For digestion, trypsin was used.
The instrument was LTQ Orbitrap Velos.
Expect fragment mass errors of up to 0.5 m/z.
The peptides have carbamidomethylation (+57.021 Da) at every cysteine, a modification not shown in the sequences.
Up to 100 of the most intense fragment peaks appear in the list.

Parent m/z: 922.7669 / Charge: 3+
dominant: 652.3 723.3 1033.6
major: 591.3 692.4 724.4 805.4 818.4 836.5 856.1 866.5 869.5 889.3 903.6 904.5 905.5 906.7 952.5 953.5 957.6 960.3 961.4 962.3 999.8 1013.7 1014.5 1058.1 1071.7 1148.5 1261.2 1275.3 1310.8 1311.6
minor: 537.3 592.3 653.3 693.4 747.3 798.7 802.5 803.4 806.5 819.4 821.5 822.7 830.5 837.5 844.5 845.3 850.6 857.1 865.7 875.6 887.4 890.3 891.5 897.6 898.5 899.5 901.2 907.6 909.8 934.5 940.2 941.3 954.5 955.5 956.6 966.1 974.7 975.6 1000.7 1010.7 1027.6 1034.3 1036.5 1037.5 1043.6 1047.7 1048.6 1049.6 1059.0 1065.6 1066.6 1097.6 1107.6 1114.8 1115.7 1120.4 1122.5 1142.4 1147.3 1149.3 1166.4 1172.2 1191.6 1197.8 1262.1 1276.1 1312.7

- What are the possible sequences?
  #1 GCPAFDVAAACAGFTYALSIADQYVK | almost certain

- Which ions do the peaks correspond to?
  537.3 (y4), 652.3 (y5), 653.3 (y5 isotope), 723.3 (y6), 724.4 (y6 isotope), 747.3 (b7), 818.4 (b8 or y7-18), 830.5 (b16^2), 836.5 (y7), 837.5 (y7 isotope), 889.3 (b9), 890.3 (b9 isotope), 960.3 (b10), 961.4 (b10 isotope), 966.1 (b19^2 or y18-18^2), 1010.7 (y19^2), 1036.5 (y9), 1037.5 (y9 isotope), 1058.1 (b21^2), 1107.6 (y10), 1120.4 (b11), 1261.2 (b24^2), 1275.3 (y24^2), 1310.8 (b25^2)